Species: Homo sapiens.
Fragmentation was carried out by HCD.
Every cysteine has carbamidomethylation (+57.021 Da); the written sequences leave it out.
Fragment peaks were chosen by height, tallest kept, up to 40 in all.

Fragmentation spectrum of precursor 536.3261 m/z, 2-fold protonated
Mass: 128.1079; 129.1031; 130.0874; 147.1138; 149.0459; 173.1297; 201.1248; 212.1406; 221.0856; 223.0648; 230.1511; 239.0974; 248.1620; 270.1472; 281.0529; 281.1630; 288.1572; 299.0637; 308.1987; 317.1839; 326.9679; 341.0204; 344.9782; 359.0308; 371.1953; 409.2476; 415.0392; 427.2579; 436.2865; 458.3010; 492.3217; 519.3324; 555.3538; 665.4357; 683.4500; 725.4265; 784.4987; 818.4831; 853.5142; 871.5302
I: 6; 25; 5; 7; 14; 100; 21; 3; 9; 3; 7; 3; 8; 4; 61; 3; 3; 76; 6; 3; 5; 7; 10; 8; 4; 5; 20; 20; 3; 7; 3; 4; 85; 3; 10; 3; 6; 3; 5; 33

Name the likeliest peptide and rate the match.
SISTKPPLTK
Chance of being right: 99%

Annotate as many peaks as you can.
* 129.1031 = y1-H2O
* 130.0874 = y1-NH3
* 147.1138 = y1
* 173.1297 = a2
* 201.1248 = b2
* 230.1511 = y2-H2O
* 248.1620 = y2
* 270.1472 = b3-H2O
* 288.1572 = b3
* 308.1987 = int. PPL
* 317.1839 = int. STK
* 371.1953 = b4-H2O
* 409.2476 = int. PPLT
* 458.3010 = y4
* 555.3538 = y5
* 665.4357 = y6-H2O
* 683.4500 = y6
* 784.4987 = y7
* 853.5142 = y8-H2O
* 871.5302 = y8